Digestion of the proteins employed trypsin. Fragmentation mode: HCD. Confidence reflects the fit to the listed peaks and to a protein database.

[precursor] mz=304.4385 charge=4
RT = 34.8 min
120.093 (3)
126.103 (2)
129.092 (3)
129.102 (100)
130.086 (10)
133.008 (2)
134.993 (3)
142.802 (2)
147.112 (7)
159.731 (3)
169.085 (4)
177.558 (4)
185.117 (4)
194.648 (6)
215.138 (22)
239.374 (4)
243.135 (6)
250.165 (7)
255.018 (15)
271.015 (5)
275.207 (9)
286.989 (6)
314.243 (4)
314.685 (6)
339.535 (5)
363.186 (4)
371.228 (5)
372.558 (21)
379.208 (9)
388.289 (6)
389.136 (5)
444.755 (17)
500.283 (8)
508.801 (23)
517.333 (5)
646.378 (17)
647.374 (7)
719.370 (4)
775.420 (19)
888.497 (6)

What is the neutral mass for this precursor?
Mass (neutral) 1213.725 Da, computed as (m/z − 1.00728) × 4.

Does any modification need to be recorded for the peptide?
No, there is none to report.

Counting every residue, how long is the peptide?
It contains 10 residues.

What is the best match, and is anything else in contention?
VVKLEEELKK (99%)

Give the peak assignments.
129.102 y1-H2O | 130.086 y1-NH3 | 147.112 y1 | 194.648 y3^2 | 215.138 internal LE-CO | 243.135 internal LE | 250.165 y4-H2O^2 | 275.207 y2 | 314.685 y5-H2O^2 | 339.535 y8^3 | 371.228 internal KLE | 372.558 y9^3 | 379.208 y6-H2O^2 | 388.289 y3 | 444.755 y7^2 | 500.283 y8-NH3^2 | 508.801 y8^2 | 517.333 y4 | 646.378 y5 | 775.420 y6 | 888.497 y7

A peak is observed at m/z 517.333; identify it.
m/z 517.333: y4, the last 4 residues (ELKK), charge 1+.